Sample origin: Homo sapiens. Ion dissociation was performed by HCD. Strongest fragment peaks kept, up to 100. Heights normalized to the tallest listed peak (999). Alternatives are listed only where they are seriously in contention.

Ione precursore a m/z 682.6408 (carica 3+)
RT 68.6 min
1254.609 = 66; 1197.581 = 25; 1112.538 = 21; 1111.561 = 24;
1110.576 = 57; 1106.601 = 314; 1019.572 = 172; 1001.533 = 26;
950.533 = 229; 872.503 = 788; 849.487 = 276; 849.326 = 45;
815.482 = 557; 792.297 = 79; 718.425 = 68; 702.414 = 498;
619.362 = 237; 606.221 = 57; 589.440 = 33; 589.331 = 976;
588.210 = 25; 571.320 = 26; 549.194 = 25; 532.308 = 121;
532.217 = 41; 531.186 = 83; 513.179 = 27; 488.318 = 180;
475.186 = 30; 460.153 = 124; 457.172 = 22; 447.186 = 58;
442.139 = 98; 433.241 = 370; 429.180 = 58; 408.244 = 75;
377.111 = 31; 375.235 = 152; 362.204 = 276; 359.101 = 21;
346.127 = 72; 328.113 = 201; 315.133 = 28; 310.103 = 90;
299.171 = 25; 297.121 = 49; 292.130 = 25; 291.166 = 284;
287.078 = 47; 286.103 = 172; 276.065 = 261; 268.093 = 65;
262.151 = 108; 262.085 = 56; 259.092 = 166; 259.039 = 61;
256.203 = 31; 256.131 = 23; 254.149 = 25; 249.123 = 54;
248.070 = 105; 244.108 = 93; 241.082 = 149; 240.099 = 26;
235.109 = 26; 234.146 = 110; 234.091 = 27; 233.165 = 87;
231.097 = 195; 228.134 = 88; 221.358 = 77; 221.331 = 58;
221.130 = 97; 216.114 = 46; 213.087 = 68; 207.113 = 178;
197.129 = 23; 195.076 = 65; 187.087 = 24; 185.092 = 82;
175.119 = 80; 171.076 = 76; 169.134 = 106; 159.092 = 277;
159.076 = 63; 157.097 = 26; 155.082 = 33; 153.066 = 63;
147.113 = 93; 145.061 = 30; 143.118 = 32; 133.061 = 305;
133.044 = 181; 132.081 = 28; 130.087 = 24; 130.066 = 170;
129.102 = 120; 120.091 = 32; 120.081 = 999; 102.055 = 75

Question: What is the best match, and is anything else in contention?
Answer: DC(cam)TTAGWGSC(cam)TFIGVAAGSK
Conf.: 99%

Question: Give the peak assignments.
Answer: 147.113 -> y1, 234.146 -> y2, 291.166 -> y3, 362.204 -> y4, 433.241 -> y5, 532.308 -> y6, 589.331 -> y7, 702.414 -> y8, 849.487 -> y9, 950.533 -> y10, 1110.576 -> y11, 1197.581 -> y12, 1254.609 -> y13, 276.065 -> b2, 377.111 -> b3, 549.194 -> b5, 606.221 -> b6, 792.297 -> b7, 849.326 -> b8, 129.102 -> y1-H2O, 130.087 -> y1-NH3, 571.320 -> y7-H2O, 359.101 -> b3-H2O, 460.153 -> b4-H2O, 531.186 -> b5-H2O, 588.210 -> b6-H2O, 248.070 -> a2, 145.061 -> internal GS, 157.097 -> internal GV, 216.114 -> internal GW-CO, 221.130 -> internal TF-CO, 228.134 -> internal GVA, 234.091 -> internal C(cam)T-CO, 244.108 -> internal GW, 249.123 -> internal TF, 262.085 -> internal C(cam)T, 299.171 -> internal GVAA, 120.081 -> imm F, 133.044 -> imm C(cam), 159.092 -> imm W
Likely co-fragmented peptide: EESFGPVMIISR [z=2] - 175.119 -> y1, 259.092 -> b2, 262.151 -> y2, 346.127 -> b3, 375.235 -> y3, 488.318 -> y4, 619.362 -> y5, 718.425 -> y6, 815.482 -> y7, 872.503 -> y8, 1019.572 -> y9, 1106.601 -> y10